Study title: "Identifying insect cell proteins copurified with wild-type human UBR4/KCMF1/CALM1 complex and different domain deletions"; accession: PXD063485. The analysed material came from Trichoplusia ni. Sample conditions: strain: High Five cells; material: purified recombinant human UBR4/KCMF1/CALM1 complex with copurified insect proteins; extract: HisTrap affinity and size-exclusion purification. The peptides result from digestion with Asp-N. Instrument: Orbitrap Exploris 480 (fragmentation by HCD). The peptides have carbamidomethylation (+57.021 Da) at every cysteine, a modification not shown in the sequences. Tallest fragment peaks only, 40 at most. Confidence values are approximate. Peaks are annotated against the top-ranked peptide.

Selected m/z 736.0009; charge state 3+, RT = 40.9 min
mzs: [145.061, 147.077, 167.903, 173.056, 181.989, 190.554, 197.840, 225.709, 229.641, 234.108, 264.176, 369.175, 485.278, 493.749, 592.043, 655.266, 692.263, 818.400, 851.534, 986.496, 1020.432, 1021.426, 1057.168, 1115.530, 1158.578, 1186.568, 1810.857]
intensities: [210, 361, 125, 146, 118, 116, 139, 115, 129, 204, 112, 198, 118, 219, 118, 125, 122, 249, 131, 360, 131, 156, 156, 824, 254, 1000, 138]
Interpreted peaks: y2 at 147.077 | y3 at 234.108 | y13 at 1020.432 | b2 at 173.056 | b8 at 818.400 | b10 at 986.496 | b10++ at 493.749 | b11 at 1115.530 | b12 at 1186.568 | a2 at 145.061 | a12 at 1158.578 | internal PAEA at 369.175
Putative peptide: DGSTLRTSPAEAPGSAGSESGGSGA
Certainty: probable, 90%
PTMs: none
Elemental formula: C86H140N28O40
Theoretical neutral mass: 2204.9782 Da
Error: +1.2 ppm
Intensity explained: 68%
Backbone bonds with an ion: 7 of 24
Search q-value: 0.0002